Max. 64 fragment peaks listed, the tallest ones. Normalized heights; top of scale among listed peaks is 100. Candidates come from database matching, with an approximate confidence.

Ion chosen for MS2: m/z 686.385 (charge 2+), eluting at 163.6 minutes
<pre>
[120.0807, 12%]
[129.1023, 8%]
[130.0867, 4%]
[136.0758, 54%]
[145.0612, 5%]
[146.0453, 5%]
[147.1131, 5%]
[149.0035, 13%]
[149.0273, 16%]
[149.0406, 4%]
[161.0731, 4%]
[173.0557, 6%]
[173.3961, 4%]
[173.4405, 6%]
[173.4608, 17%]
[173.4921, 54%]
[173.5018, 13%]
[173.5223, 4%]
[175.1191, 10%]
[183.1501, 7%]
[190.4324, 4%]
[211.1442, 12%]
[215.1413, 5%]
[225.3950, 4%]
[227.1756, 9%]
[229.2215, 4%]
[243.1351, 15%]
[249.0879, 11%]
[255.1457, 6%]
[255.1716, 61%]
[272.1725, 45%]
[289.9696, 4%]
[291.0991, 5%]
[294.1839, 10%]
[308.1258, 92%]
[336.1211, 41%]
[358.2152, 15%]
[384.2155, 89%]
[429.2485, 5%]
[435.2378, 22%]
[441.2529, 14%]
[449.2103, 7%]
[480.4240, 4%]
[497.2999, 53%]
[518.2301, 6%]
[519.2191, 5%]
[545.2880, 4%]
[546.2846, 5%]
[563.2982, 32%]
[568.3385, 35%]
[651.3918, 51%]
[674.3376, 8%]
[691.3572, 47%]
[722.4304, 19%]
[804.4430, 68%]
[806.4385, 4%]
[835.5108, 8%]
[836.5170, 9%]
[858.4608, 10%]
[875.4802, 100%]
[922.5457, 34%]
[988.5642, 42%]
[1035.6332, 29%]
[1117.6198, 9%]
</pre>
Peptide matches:
- [Formyl]-LLELALQQYPR, 0.90
Formula: C63H102N16O18 | Theoretical neutral mass: 1370.7558 Da | Share of listed intensity explained: 54% | Cleavages seen: 9 of 10 | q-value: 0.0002 | From protein: DnaJ homolog subfamily C member 1 (DNAJC1, Q96KC8) | Residues: 504-514 | Protein's organism: Homo sapiens | Order not shown by the fragments: L1-L2
Ions assigned:
175.12  y1
272.17  y2
435.24  y3
563.30  y4
691.36  y5
804.44  y6
875.48  y7
988.56  y8
255.17  b2
384.22  b3
497.30  b4
568.34  b5
255.15  y2-NH3
545.29  y4-H2O
858.46  y7-NH3
227.18  a2
215.14  int LE-CO
243.14  int LE
136.08  Imm-Y

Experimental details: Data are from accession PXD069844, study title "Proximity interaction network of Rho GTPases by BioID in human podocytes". The sample under study is from Homo sapiens. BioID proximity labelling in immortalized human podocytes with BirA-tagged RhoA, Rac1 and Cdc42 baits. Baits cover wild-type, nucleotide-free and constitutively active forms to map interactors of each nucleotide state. Sample conditions: material: immortalized podocytes, streptavidin pulldown; treatment: BioID bait Cdc42; genotype: wild type. Proteolytic enzyme: trypsin. Data acquired on Orbitrap Fusion.